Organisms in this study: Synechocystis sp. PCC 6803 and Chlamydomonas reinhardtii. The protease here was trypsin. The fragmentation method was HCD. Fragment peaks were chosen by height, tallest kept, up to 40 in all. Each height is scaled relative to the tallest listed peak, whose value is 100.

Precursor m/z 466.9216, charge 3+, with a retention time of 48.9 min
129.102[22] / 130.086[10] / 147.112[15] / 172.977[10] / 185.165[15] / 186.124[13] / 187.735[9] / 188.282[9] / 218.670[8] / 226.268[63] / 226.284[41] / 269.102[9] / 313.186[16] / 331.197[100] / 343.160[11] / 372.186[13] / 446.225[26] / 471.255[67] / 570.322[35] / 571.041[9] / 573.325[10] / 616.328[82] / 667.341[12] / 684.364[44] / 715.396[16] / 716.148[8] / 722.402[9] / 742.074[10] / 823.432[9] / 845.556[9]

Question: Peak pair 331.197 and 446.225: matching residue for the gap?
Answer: Measured gap 115.028 versus residue mass 115.027: a match to aspartate (D).

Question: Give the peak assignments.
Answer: 147.112 -> y1 +K; 331.197 -> y3 +PS; 446.225 -> y4 +D; 616.328 -> y6 +GI; 715.396 -> y7 +V; 372.186 -> b4; 471.255 -> b5 +V; 570.322 -> b6 +V; 684.364 -> b7 +N; 129.102 -> y1-H2O; 130.086 -> y1-NH3; 313.186 -> y3-H2O; 667.341 -> b7-NH3; 823.432 -> b9-NH3; 343.160 -> internal N(+0.98)GAV

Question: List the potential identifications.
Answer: KN(+0.98)GAVVNVGIDPSK (probable)

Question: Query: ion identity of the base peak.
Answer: m/z: 331.197 | Ion: y3 | Description: the last 3 residues (PSK), charge 1+

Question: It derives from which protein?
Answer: Uncharacterized protein (CHLRE_01g040000v5, A8HMG7, Chlamydomonas reinhardtii), residues 89 to 102.